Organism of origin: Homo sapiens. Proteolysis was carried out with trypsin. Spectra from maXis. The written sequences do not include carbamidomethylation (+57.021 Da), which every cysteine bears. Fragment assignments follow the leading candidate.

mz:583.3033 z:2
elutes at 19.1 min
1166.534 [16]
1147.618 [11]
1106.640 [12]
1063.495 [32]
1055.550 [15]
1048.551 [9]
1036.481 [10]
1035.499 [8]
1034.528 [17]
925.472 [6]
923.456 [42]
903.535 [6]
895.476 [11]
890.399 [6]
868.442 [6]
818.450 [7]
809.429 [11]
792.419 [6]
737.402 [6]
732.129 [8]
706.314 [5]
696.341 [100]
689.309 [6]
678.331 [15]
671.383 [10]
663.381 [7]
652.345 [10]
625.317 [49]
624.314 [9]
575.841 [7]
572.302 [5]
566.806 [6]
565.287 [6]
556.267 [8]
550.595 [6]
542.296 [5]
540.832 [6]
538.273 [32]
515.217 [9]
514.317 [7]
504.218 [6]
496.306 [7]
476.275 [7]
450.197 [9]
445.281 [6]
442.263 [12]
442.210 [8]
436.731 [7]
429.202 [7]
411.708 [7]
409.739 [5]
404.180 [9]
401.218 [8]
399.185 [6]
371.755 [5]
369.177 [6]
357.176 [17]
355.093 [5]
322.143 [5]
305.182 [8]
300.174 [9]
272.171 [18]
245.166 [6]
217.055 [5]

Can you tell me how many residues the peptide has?
The peptide has 10 residues.

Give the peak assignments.
272.171 (y2), 401.218 (y3), 538.273 (y4), 625.317 (y5), 696.341 (y6), 809.429 (y7), 923.456 (y8), 357.176 (b3), 678.331 (y6-H2O), 1035.499 (y9-NH3)

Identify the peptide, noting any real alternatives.
LENIASHEPR
Match probability: 99%